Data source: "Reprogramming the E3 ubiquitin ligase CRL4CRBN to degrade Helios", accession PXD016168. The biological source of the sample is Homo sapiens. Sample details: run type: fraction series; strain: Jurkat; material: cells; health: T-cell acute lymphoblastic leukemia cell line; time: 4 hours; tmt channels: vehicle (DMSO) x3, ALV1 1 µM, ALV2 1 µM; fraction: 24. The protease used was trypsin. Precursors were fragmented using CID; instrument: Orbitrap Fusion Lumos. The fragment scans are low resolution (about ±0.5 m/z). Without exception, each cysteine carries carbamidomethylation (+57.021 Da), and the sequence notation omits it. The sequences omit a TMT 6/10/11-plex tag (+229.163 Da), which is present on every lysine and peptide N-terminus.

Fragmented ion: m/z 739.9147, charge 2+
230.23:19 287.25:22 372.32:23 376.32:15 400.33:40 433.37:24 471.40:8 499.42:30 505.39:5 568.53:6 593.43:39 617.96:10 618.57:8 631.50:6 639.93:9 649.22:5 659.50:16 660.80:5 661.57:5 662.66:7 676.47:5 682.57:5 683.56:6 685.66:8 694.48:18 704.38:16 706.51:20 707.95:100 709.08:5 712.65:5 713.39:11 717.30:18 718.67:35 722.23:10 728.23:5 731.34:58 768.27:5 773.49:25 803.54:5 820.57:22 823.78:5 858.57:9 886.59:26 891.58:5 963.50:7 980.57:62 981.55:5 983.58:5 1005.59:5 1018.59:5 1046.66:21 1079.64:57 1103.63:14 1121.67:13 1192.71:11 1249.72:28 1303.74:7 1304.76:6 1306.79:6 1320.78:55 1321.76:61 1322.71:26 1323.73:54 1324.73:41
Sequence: GIVCNLCGK (near certain, 99%)
Modifications: only the fixed ones
Chemical formula: C57[13C]8H113N15[15N]2O17S2
Share of listed intensity explained: 47%
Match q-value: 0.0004
Protein match: Zinc finger CCHC domain-containing protein 3 (ZCCHC3, Q9NUD5)
Species: Homo sapiens
Neutral mass: 1477.815 Da
Stretches of unproven order: none
Peak annotations:
980.57,y6
731.34,prec-H2O++
1079.64,y7
400.33,b2
593.43,y3
499.42,b3
886.59,b6
773.49,b5
433.37,y2
372.32,a2
820.57,y5
287.25,b1
1046.66,b7
706.51,y4
659.50,b4
376.32,y1
1103.63,b8
1192.71,y8
858.57,a6
471.40,a3
963.50,y6-NH3
631.50,a4
1018.59,a7
981.55,y6 isotope
803.54,y5-NH3